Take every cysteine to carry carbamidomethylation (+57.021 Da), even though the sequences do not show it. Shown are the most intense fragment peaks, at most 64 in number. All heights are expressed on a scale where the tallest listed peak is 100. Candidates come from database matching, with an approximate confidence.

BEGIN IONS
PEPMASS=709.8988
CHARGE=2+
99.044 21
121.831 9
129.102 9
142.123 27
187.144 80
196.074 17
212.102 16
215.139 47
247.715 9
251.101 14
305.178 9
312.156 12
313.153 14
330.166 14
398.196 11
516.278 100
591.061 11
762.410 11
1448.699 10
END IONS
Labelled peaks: 305.178 [y3], 516.278 [y5], 762.410 [y7], 215.139 [b2], 129.102 [y1-H2O], 187.144 [a2], 212.102 [int(PN)], 312.156 [int(TLD-H2O)], 313.153 [int(PNT)], 330.166 [int(TLD)]
Call: LTLDTIFVPNTGK (0.85)
Modified residues: none
Chemical formula: C65H107N15O20
Calculated mass: 1417.7817 Da
Error: +1.0 ppm
Share of listed intensity explained: 71%
Cleavages seen: 4 of 12
Source protein: Non-selective voltage-gated ion channel VDAC3 (Vdac3, Q60931)
Residues: 97-109
Order not shown by the fragments: L1-T2, L3-I6, F7-V8, P9-N10, T11-K13

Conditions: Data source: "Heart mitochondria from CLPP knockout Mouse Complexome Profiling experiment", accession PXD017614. The sample material stems from Mus musculus. Experimental condition: material: heart mitochondria; extract: digitonin, BN-PAGE gel slices. Proteins were cut into peptides with trypsin. MS used: Q Exactive. Fragment peaks have been charge-reduced to 1+ wherever their charge could be determined.